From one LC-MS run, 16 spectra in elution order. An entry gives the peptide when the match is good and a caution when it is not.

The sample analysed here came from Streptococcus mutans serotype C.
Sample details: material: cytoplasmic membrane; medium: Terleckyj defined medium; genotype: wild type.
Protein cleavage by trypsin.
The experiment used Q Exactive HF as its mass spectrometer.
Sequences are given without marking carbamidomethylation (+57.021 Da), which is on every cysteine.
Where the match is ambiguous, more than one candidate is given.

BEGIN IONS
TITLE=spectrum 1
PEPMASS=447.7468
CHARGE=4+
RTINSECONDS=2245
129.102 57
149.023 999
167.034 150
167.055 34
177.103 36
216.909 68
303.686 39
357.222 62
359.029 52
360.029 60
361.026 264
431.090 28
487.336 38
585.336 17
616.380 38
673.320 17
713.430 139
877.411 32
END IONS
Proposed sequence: VGFGTGKAQ[Deamidated]EVPEAIRK (prob. 0.45); else VGFGTGKAQEVPEAIRK isolated at M+1 (prob. 0.10)
Either deamidation, or the instrument picked a heavier isotope.
Assignments for the first candidate:
mz,ion
129.10,a2
357.22,y6 2+
487.34,y4
616.38,y5
713.43,y6

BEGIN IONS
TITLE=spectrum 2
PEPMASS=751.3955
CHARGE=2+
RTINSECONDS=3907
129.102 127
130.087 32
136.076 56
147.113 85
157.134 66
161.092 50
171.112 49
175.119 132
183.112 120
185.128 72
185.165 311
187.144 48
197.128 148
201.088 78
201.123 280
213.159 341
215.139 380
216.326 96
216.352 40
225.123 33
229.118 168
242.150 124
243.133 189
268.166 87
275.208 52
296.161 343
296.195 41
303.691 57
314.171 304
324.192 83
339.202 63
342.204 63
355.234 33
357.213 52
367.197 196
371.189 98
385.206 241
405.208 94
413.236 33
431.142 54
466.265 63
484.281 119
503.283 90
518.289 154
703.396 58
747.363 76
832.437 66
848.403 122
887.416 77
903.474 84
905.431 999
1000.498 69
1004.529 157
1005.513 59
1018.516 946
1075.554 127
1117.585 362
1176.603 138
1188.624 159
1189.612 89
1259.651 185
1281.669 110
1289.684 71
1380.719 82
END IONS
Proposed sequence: EIAAVLGTNDITER (prob. 0.99)
Assignments:
mz,ion
157.13,internal-IA-CO
171.11,internal-AV
175.12,y1
185.13,internal-IA
185.17,internal-VL-CO
201.12,internal-DI-CO
213.16,internal-VL
215.14,a2
225.12,b2-H2O
229.12,internal-DI
242.15,internal-AAV
243.13,b2
296.16,b3-H2O
314.17,b3
355.23,internal-IAAV
357.21,a4
367.20,b4-H2O
385.21,b4
405.21,y3
466.27,b5-H2O
484.28,b5
518.29,y4
747.36,y6
848.40,y7
887.42,y8-H2O
905.43,y8
1000.50,y9-H2O
1018.52,y9
1117.59,y10
1188.62,y11
1259.65,y12

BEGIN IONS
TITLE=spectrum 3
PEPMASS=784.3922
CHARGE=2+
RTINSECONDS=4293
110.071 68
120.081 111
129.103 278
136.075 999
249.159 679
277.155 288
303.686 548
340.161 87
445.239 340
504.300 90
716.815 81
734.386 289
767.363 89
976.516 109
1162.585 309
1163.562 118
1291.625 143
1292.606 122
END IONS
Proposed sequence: YLEGEEITETE[Methyl]LK (prob. 0.35)
Assignments:
mz,ion
129.10,y1-H2O
136.08,imm(Y)
249.16,a2
277.16,b2
504.30,y4
734.39,y6
976.52,y8
1162.59,y10
1291.63,y11

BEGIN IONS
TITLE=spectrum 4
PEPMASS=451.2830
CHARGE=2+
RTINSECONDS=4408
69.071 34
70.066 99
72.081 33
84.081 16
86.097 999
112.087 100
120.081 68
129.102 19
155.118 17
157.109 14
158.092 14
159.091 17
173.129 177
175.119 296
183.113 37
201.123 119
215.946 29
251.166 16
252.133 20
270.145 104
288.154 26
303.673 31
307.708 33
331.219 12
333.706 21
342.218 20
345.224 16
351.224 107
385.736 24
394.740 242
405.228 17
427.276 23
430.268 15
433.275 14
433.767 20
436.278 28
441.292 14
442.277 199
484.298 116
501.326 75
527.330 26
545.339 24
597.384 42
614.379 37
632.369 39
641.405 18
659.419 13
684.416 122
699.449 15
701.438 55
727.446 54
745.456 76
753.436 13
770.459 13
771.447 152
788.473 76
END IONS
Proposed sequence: ISSLGLRR (prob. 0.99)
Assignments:
mz,ion
86.10,imm(L/I)
112.09,imm(R-NH3)
157.11,y1-H2O
158.09,y1-NH3
173.13,a2
175.12,y1
183.11,b2-H2O
201.12,b2
251.17,y4 2+
270.15,b3-H2O
288.15,b3
307.71,y5 2+
331.22,y2
342.22,y6-H2O 2+
351.22,y6 2+
385.74,y7-H2O 2+
394.74,y7 2+
427.28,y3-NH3
442.28,prec-H2O 2+
484.30,y4-NH3
501.33,y4
597.38,y5-NH3
684.42,y6-NH3
699.45,a7
701.44,y6
727.45,b7
770.46,y7-H2O
771.45,y7-NH3
788.47,y7

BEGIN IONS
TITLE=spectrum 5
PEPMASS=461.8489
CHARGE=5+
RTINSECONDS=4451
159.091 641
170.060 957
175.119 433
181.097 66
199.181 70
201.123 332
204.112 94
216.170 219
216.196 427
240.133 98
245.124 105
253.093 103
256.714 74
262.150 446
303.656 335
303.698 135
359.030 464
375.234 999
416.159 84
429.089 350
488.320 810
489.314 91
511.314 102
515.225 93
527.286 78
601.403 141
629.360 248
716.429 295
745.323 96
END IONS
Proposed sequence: WQFKENDLKVYHDIIISR isolated at M+1 (prob. 0.85)
Assignments:
mz,ion
159.09,imm(W)
175.12,y1
201.12,internal-IS
245.12,y2-NH3
253.09,internal-HD
262.15,y2
375.23,y3
416.16,internal-YHD
488.32,y4
515.23,internal-VYHD
601.40,y5
716.43,y6

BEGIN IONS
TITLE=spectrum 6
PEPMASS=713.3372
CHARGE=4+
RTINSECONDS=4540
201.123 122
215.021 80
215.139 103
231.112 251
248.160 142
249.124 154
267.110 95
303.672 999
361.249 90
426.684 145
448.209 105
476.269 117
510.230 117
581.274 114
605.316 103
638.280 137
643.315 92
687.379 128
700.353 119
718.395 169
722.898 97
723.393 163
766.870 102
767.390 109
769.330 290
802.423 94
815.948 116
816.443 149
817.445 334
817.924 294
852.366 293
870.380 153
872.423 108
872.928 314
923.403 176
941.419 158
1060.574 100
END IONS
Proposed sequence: TAEHAAGMTAM[Oxidation]QTATDNADKVIEDLTK isolated at M+1 (prob. 0.70); else TAEHAAGMTAM[Oxidation]QTATDN[Deamidated]ADKVIEDLTK (prob. 0.15)
Either deamidation, or the instrument picked a heavier isotope.
Assignments for the first candidate:
mz,ion
215.14,internal-LT
248.16,y2
267.11,internal-EH
361.25,y3
426.68,b9-H2O 2+
476.27,y4
510.23,b5
581.27,b6
605.32,y5
638.28,b7
718.40,y6
769.33,b8
852.37,b9-H2O
870.38,b9
872.93,y16-NH3 2+
923.40,b10-H2O
941.42,b10
1060.57,y9

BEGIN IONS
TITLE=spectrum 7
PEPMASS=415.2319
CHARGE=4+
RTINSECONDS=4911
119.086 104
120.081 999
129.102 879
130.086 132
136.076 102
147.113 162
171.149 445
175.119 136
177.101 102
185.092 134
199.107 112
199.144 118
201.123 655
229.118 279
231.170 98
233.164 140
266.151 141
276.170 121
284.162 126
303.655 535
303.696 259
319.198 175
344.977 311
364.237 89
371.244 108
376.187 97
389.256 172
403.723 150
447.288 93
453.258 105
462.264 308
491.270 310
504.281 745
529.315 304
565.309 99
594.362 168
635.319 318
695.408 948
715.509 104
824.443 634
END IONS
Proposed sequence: KFLDMVVETFKTAK isolated at M+1 (prob. 0.99)
Assignments:
mz,ion
120.08,imm(F)
129.10,y1-H2O
130.09,y1-NH3
147.11,y1
171.15,internal-VV-CO
199.14,internal-VV
201.12,y2-NH3
229.12,internal-LD
276.17,b2
319.20,y3
371.24,b3-H2O
376.19,internal-FLD
389.26,b3
403.72,y7-H2O 2+
447.29,y4
453.26,y8-H2O 2+
462.26,y8 2+
504.28,b4
594.36,y5
635.32,b5
695.41,y6
824.44,y7

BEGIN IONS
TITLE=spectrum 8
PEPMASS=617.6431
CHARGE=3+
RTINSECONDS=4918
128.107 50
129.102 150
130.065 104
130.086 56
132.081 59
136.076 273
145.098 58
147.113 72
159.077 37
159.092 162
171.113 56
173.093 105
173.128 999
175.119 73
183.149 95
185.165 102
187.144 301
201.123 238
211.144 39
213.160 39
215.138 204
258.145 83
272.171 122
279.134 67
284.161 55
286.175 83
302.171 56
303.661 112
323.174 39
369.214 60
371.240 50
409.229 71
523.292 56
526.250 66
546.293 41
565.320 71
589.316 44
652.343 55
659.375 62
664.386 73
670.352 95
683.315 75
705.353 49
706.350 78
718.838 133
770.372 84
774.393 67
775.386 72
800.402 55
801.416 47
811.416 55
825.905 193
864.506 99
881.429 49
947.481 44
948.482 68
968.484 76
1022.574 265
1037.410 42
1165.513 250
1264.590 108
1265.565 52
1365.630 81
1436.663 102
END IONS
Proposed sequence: unknown

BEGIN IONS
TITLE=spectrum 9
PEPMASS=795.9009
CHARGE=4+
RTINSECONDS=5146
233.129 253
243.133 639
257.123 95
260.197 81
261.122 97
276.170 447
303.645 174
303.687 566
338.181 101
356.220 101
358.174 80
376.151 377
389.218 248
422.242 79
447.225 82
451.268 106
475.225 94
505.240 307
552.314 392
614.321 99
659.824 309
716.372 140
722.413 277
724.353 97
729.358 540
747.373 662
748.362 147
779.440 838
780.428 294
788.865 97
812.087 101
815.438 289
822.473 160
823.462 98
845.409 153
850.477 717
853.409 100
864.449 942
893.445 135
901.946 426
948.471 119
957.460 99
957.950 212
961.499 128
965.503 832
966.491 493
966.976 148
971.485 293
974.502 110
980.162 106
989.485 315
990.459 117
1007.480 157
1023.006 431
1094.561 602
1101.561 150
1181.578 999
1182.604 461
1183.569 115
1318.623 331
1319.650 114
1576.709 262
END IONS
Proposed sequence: EIFKNDPYKLELIEEHSEDAGGLTIYR isolated at M+1 (prob. 0.90)
Assignments:
mz,ion
233.13,internal-PY-CO
243.13,b2
261.12,internal-PY
276.17,internal-FK
338.18,y2
356.22,internal-LEL
358.17,internal-KND
376.15,internal-DPY
389.22,internal-PYK
451.27,y3
505.24,internal-FKND
552.31,y4
614.32,b5-H2O
659.82,y12 2+
722.41,y6
724.35,y13 2+
729.36,b6-H2O
747.37,b6
779.44,y7
788.87,y14 2+
845.41,y15 2+
850.48,y8
893.45,y16-NH3 2+
901.95,y16 2+
948.47,y9-NH3
957.46,y17-H2O 2+
957.95,y17-NH3 2+
965.50,y9
989.49,b8-H2O
990.46,b8-NH3
1007.48,b8
1023.01,y18 2+
1094.56,y10
1181.58,y11
1318.62,y12
1576.71,y14

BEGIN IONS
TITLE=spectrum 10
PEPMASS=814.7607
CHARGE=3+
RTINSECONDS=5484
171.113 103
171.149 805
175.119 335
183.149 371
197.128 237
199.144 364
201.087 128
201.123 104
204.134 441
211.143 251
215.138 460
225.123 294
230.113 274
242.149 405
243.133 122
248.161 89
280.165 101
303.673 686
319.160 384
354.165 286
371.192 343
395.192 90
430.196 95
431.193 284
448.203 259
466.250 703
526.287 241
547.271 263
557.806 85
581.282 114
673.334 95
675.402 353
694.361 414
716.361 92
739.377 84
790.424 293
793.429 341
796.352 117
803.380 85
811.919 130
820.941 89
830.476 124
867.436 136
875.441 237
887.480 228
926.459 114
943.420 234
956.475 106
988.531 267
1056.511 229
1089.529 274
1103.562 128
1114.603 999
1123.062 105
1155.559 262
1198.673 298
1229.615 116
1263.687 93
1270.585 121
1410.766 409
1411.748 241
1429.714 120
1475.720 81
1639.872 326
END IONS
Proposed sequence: IQEVMAMPISIDPNIN[Deamidated]GIKETK (prob. 0.90)
Assignments:
mz,ion
225.12,b2-NH3
242.15,b2
248.16,y2
354.17,b3-NH3
371.19,b3
431.19,internal-EVMA
526.29,internal-PISID
557.81,y10 2+
675.40,y6
790.42,y7
803.38,b7
811.92,y15-NH3 2+
1089.53,b20-NH3 2+
1114.60,y10
1229.62,y11
1411.75,y13-H2O
1639.87,y15

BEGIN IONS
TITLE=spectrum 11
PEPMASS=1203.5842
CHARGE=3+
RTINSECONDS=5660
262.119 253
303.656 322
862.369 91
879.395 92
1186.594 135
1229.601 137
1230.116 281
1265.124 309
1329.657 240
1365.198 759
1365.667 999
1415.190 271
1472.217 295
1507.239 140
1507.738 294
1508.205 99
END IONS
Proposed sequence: FNFGEANVAEASSTETVQVEVVGERN[Deamidated]PVEITER (prob. 0.30); else FNFGEANVAEASSTETVQ[Deamidated]VEVVGERNPVEITER (prob. 0.20)
The site of the modification is ambiguous.
Assignments for the first candidate:
mz,ion
262.12,b2
862.37,b8-NH3
879.40,b8
1186.59,y21 2+
1230.12,y22 2+
1365.67,y25 2+
1415.19,y26 2+
1472.22,y27 2+
1507.74,y28 2+

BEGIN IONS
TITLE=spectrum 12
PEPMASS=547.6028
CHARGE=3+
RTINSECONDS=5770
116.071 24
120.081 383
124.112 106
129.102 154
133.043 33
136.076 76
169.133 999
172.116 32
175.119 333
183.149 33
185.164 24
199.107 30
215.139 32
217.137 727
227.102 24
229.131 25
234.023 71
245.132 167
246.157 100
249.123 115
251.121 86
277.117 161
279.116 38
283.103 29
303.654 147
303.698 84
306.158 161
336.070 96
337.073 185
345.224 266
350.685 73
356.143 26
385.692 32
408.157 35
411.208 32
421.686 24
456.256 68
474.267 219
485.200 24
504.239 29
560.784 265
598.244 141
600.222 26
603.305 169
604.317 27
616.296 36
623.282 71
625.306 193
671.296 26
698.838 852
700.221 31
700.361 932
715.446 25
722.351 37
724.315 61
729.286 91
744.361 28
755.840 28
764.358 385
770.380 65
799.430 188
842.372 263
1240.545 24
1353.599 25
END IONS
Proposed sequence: IMFEIADVPEEVAR, carrying a sodium ion in place of a proton (+21.982 Da) at an undetermined site (prob. 0.90)
Assignments:
mz,ion
120.08,imm(F)
175.12,y1
199.11,internal-PE-CO
217.14,a2
227.10,internal-PE
229.13,y2-NH3
245.13,b2
246.16,y2
249.12,internal-FE-CO
251.12,internal-MF-CO
277.12,internal-FE
279.12,internal-MF
345.22,y3
350.69,y6 2+
356.14,internal-PEE
408.16,internal-MFE
456.26,y4-H2O
474.27,y4
504.24,y9 2+
560.78,y10 2+
603.31,y5
616.30,y11-H2O 2+
625.31,y11 2+
698.84,y12 2+
700.36,y6
755.84,y13-NH3 2+
764.36,y13 2+
799.43,y7
842.37,b7

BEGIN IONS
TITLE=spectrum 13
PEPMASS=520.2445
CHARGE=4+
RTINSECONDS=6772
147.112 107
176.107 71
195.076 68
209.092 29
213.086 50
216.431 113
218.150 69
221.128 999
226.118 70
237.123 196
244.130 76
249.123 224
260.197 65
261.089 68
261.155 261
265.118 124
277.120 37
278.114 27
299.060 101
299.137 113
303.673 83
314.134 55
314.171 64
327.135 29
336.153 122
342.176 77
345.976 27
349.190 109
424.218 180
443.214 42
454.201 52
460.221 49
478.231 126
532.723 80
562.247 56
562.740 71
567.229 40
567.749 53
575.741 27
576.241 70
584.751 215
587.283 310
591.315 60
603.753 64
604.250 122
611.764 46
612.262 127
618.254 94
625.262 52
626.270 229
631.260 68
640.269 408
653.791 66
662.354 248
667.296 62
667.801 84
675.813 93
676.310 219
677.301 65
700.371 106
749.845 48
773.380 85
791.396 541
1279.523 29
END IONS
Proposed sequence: TYAFPFGIESQVLYYNK and a calcium ion in place of two protons (+37.947 Da), position not fixed by the fragments (prob. 0.90)
Assignments:
mz,ion
147.11,y1
237.12,a2
244.13,y2-NH3
261.16,y2
265.12,b2
336.15,b3
342.18,y5-NH3 2+
424.22,y3
587.28,y4
667.30,y11-H2O 2+
667.80,y11-NH3 2+
676.31,y11 2+
700.37,y5
749.85,y12 2+
1279.52,b11

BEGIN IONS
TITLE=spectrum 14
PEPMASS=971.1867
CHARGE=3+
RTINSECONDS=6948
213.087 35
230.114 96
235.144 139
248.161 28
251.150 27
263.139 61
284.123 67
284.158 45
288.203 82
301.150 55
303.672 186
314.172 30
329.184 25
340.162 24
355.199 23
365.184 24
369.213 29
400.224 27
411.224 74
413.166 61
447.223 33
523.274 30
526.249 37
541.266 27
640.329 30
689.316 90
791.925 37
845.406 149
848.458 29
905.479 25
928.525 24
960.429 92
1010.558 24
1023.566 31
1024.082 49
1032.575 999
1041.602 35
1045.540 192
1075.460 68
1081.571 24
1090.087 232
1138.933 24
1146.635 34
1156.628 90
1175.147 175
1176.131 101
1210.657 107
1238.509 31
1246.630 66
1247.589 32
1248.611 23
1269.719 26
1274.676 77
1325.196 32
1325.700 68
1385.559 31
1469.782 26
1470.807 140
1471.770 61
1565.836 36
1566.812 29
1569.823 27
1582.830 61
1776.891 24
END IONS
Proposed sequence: VYTGAAGIDPATVLPLVIDAGTNREELR (prob. 0.90)
Assignments:
mz,ion
213.09,internal-DP
230.11,internal-TGA
235.14,a2
263.14,b2
284.12,internal-DPA
288.20,y2
301.15,internal-TGAA
369.21,internal-PATV
400.22,y3-NH3
523.27,y9 2+
791.93,y14 2+
848.46,y15 2+
1023.57,y19-H2O 2+
1024.08,y19-NH3 2+
1032.58,y19 2+
1045.54,y9
1081.57,y20-NH3 2+
1090.09,y20 2+
1146.64,y21 2+
1175.15,y22 2+
1210.66,y23 2+
1274.68,y25 2+
1325.20,y26 2+
1325.70,y26 2+ 13C
1565.84,y14-NH3
1582.83,y14

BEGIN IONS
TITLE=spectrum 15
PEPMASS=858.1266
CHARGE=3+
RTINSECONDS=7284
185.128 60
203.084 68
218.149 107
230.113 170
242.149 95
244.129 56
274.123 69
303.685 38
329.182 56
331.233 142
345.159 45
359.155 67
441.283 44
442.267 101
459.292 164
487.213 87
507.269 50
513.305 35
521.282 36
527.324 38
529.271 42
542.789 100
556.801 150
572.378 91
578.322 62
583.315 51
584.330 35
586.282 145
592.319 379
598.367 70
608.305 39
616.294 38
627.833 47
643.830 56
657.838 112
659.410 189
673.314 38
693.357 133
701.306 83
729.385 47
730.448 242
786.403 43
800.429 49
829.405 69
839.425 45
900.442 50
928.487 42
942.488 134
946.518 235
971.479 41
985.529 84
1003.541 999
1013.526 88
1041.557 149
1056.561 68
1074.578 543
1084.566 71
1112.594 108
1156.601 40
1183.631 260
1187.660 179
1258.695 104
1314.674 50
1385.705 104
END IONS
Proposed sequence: TQEQVDKIVAAMALAGSEASLQLAK (prob. 0.99)
Assignments:
mz,ion
185.13,internal-AL
203.08,internal-AM
218.15,y2
230.11,b2
242.15,internal-LQ
244.13,internal-DK
274.12,internal-AAM
329.18,internal-SLQ
331.23,y3
345.16,internal-AAMA
359.16,b3
441.28,y4-H2O
442.27,y4-NH3
459.29,y4
487.21,b4
521.28,b9 2+
556.80,b10 2+
572.38,y5
583.32,b11-H2O 2+
586.28,b5
592.32,b11 2+
657.84,b12 2+
659.41,y6
673.31,a6
693.36,b13 2+
701.31,b6
730.45,y7
829.41,b7
942.49,b8
946.52,y9
985.53,y10-H2O
1003.54,y10
1041.56,b9
1056.56,y11-H2O
1074.58,y11
1112.59,b10
1183.63,b11
1187.66,y12
1258.70,y13
1314.67,b12
1385.71,b13

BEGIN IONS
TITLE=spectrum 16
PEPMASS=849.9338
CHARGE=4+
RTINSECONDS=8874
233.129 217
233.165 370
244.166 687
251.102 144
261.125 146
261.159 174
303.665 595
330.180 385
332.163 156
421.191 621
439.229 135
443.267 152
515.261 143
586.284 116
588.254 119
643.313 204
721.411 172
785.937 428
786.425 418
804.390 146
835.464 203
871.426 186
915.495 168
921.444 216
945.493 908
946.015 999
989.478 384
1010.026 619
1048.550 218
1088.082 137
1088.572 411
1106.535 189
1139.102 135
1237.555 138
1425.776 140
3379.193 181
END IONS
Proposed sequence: NPNLFFAGQMTGVEGYVESAASGLVAGINAVRR isolated at M+1 (prob. 0.90)
Assignments:
mz,ion
439.23,b4
586.28,b5
721.41,y15 2+
785.94,y16 2+
804.39,b7
835.46,y17 2+
945.49,y19 2+
989.48,b9
1010.03,y20 2+
1088.08,y22 2+